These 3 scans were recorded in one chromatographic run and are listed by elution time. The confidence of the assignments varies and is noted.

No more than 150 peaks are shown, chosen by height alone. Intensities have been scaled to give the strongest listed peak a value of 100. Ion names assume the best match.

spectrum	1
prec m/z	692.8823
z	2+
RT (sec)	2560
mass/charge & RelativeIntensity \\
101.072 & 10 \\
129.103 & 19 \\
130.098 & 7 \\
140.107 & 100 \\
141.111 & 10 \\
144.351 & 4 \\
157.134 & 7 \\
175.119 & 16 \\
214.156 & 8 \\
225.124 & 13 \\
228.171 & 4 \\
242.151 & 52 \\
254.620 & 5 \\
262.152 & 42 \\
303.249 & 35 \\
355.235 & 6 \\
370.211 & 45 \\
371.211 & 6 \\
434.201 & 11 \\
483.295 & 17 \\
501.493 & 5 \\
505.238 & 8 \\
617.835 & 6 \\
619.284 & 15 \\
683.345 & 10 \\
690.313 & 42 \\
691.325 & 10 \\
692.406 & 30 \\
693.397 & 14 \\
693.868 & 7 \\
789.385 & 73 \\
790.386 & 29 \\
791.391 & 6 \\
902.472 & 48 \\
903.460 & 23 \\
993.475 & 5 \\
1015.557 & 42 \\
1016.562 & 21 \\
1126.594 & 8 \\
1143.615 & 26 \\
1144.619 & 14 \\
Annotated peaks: 789.39 = y8, 242.15 = b2, 902.47 = y9, 370.21 = b3, 690.31 = y7, 262.15 = y2, 1015.56 = y10, 790.39 = y8 isotope, 1143.62 = y11, 1016.56 = y10 isotope, 483.30 = b4, 175.12 = y1, 619.28 = y6, 1144.62 = y11 isotope, 225.12 = b2-17, 434.20 = y4, 101.07 = imm(Q), 214.16 = a2, 1126.59 = y11-17, 505.24 = y5, 371.21 = b3 isotope, 791.39 = y8 2nd isotope, 355.24 = int QLI
Call: GK[+56.0262]QLIVANAGDSR
Assignment confidence: fairly confident, 90%
Chemical formula: C58H101N19O20
Mass error: +2.2 ppm
Stretches of unproven order: G1-K2, G10-D11

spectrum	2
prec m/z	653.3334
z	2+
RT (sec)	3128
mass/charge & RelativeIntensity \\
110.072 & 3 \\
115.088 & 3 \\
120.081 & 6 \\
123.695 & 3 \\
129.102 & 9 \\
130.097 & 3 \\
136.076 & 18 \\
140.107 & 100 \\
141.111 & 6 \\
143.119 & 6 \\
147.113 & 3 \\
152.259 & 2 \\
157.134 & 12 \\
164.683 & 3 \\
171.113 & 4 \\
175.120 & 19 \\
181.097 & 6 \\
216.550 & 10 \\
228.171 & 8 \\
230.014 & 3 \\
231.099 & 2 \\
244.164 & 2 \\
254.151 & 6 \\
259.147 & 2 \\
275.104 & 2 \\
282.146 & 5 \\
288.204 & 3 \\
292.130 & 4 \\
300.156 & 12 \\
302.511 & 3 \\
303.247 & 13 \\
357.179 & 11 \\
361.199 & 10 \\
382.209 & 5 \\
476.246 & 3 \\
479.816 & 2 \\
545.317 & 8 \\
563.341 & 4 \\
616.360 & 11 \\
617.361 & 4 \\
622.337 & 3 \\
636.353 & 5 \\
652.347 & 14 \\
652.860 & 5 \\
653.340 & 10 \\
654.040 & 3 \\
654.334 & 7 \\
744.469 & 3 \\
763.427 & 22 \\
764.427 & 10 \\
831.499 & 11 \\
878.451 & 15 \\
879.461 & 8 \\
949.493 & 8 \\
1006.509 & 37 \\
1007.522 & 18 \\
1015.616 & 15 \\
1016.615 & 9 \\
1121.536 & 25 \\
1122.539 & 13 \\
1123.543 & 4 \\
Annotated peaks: 1006.51 = y8, 1121.54 = y9, 763.43 = y5, 175.12 = y1, 878.45 = y6, 1122.54 = y9 isotope, 157.13 = a1, 300.16 = b2, 357.18 = b3, 616.36 = y4, 764.43 = y5 isotope, 361.20 = y2, 879.46 = y6 isotope, 949.49 = y7, 545.32 = y3, 120.08 = imm(F), 382.21 = y5^2, 282.15 = b2-18, 1123.54 = y9 2nd isotope, 617.36 = y4 isotope
Call: K[+56.0262]DGADFAK[+56.0262]WR
Assignment confidence: leaning, 75%
Also possible: [+56.0262]-KDGADFAK[+56.0262]WR - doubtful, 15%
These differ only in where the modification sits.

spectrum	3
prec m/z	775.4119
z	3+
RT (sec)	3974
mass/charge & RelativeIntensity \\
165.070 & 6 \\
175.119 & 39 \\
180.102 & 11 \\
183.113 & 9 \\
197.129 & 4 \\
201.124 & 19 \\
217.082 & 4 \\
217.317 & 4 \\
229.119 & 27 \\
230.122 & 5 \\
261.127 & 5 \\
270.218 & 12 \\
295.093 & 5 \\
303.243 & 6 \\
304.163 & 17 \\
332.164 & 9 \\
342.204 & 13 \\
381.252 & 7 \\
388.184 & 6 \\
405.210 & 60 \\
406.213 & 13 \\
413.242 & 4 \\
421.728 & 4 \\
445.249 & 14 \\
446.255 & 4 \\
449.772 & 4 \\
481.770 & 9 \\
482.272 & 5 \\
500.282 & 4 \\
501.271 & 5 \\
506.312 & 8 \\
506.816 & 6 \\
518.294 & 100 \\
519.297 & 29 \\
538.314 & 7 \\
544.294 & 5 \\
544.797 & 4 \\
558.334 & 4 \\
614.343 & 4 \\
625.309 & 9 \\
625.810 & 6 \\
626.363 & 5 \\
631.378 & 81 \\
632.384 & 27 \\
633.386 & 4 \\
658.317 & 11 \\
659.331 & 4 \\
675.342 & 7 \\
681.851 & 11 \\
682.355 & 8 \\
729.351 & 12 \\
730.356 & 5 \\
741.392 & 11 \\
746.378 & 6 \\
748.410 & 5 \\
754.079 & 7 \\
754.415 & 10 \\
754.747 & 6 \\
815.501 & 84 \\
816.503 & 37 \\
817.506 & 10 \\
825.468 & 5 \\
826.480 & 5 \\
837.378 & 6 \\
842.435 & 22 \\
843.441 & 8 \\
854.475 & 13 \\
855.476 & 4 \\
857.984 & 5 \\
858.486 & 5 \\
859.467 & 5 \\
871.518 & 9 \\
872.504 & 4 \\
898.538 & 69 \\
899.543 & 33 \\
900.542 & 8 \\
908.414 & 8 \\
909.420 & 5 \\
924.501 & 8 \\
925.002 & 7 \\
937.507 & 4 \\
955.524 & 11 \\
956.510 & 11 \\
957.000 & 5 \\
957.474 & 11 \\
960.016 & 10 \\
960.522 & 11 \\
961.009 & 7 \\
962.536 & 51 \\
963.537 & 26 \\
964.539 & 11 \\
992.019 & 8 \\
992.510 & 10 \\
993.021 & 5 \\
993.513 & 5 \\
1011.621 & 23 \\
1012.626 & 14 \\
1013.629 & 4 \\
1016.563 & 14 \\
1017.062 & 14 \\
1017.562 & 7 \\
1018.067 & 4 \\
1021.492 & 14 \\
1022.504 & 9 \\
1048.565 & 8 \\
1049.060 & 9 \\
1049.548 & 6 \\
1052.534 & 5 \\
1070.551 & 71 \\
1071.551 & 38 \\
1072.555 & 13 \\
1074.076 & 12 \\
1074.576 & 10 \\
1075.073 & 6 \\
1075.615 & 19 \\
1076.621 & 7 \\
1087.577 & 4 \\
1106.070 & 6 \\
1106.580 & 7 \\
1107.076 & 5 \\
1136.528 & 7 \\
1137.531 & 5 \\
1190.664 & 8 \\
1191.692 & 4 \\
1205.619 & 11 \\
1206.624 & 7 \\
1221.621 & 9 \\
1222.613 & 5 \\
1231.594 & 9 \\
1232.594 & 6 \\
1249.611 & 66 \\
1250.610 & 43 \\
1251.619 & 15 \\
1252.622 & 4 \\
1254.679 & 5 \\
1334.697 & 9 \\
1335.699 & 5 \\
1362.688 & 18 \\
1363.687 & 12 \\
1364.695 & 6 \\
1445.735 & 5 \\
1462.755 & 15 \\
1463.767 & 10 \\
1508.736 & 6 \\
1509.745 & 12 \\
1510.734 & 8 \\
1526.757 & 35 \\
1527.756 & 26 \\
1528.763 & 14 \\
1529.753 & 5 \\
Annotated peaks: 518.29 = y4, 631.38 = y5, 1070.55 = b10, 405.21 = y3, 175.12 = y1, 1071.55 = b10 isotope, 519.30 = y4 isotope, 632.38 = y5 isotope, 229.12 = b2, 201.12 = a2, 304.16 = y2, 1017.06 = y17-64^2 isotope, 1016.56 = y17-64^2, 342.20 = b3, 1072.56 = b10 2nd isotope, 406.21 = y3 isotope, 854.48 = b8, 1074.08 = y18-64^2, 741.39 = b7, 955.52 = b9, 960.52 = y16-64^2 isotope, 960.02 = y16-64^2, 754.42 = parent-64^3 isotope, 1074.58 = y18-64^2 isotope, 1049.06 = y17^2 isotope, 992.02 = y16^2, 1048.57 = y17^2, 1017.56 = y17-64^2 2nd isotope, 754.08 = parent-64^3, 1106.58 = y18^2 isotope, 1075.07 = y18-64^2 2nd isotope, 754.75 = parent-64^3 2nd isotope, 1106.07 = y18^2, 388.18 = y3-17, 626.36 = b6, 501.27 = y4-17, 1254.68 = y9, 1107.08 = y18^2 2nd isotope, 1052.53 = b10-18, 826.48 = a8, 230.12 = b2 isotope, 633.39 = y5 2nd isotope, 1018.07 = y17-64^2 3rd isotope, 855.48 = b8 isotope, 413.24 = b4, 937.51 = b9-18, 500.28 = y4-18
Call: LDLAGRDLTDYLM[+15.9949]K[+72.0211]ILTER
Assignment confidence: leaning, 75%
Also possible: other - doubtful, 25%

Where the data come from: Organism(s): Homo sapiens. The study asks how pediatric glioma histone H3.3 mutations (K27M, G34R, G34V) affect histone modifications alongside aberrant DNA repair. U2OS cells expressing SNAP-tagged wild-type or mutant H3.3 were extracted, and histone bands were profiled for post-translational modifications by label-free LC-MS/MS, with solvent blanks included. Experimental condition: run type: blank. Protease for the digest: trypsin. Mass spectrometer Q Exactive HF, fragmentation HCD.